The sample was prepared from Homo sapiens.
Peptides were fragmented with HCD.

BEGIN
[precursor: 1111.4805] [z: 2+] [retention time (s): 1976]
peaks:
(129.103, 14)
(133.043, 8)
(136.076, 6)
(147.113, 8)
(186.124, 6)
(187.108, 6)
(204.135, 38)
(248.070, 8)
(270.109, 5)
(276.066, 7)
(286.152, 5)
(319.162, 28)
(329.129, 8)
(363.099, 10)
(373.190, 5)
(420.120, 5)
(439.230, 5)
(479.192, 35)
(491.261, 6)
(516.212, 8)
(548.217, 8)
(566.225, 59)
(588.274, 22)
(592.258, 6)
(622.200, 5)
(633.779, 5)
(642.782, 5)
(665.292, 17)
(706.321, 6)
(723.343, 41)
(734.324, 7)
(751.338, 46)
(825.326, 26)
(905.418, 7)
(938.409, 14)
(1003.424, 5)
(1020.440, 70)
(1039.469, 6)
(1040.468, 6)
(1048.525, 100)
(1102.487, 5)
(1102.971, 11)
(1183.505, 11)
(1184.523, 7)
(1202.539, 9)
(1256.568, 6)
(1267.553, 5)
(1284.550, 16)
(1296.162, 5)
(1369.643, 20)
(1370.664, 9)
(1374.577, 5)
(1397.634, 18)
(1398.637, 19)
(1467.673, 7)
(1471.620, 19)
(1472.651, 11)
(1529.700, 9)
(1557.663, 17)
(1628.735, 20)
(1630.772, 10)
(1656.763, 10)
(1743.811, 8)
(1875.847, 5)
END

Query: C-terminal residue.
That is lysine (K).

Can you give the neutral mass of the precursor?
By the relation M = (m/z − 1.00728) × 2, M is 2220.946 Da.

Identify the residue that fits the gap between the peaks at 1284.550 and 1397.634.
Gap 113.084: leucine or isoleucine (L/I), residue mass 113.084.

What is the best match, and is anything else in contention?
{"RESTNYPGDYTLC(cam)VSC(cam)DGK": "99%"}

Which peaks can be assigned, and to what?
ion	m/z
y1+	147.11
y2+	204.14
y3+	319.16
y4+	479.19
y5+	566.23
y6+	665.29
y7+	825.33
y8+	938.41
y12+	1374.58
y13+	1471.62
b2+	286.15
b5+	588.27
b6+	751.34
b8+	905.42
b9+	1020.44
b10+	1183.51
b10++	592.26
b11+	1284.55
b11++	642.78
b12+	1397.63
b13+	1557.66
y1-H2O+	129.10
y2-H2O+	186.12
y2-NH3+	187.11
y5-H2O+	548.22
b11-H2O++	633.78
a6+	723.34
a12+	1369.64
p-NH3++	1102.97
internal SC(cam)	248.07
internal PGD	270.11
internal C(cam)D	276.07
internal SC(cam)D	363.10
internal LC(cam)V	373.19
internal SC(cam)DG	420.12
immonium C(cam)	133.04
immonium Y	136.08
b12+ isotope	1398.64

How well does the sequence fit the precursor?
The expected m/z is 1111.4781, making the error +2.2 ppm.

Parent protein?
Tyrosine-protein kinase CSK (CSK, P41240), residues 107 to 125.

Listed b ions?
b2, b5, b6, b8, b9, b10, b11, b12 and b13.